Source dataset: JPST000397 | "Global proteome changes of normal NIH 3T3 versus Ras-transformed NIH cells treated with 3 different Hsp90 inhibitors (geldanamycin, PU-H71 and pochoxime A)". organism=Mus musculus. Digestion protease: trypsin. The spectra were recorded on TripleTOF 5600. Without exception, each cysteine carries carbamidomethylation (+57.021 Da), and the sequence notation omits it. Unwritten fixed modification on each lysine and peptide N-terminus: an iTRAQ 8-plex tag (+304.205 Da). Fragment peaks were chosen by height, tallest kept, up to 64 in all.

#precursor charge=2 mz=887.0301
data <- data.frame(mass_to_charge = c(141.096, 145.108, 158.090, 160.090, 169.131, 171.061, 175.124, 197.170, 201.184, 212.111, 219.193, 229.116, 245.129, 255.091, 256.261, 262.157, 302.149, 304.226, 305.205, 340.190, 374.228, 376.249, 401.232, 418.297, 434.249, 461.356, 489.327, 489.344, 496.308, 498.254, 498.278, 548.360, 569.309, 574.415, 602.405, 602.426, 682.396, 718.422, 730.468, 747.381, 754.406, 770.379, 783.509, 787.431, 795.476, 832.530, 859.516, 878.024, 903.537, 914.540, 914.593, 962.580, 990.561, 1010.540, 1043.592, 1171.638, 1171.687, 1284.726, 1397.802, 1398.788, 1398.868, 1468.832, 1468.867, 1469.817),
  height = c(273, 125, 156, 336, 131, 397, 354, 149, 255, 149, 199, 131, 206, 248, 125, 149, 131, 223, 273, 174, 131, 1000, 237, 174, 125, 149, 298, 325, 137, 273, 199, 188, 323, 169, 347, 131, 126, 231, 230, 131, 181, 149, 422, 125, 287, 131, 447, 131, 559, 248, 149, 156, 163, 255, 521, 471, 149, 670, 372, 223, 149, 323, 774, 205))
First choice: ALLQEMPLTALLR (confidence 0.99)
Elemental formula: C73[13C]7H141N20[15N]O21S; Precursor mass error: -4.5 ppm; Matched intensity: 36%; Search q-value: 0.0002; Taxon: Mus musculus; Measured neutral mass: 1772.046 Da; Residues whose order the peaks leave open: P7-R13
Annotated peaks: y1-NH3+ = 158.090, b1+ = 376.249, b2+ = 489.327, int(PLTAL) = 496.308, a3+ = 574.415, b3+ = 602.426, b4+ = 730.468, y7+ = 783.509, b5+ = 859.516, precursor-H2O++ = 878.024, y8+ = 914.540, b6+ = 990.561, y9+ = 1043.592, y10+ = 1171.638, y11+ = 1284.726, y12+ = 1397.802, b11-NH3+ = 1468.832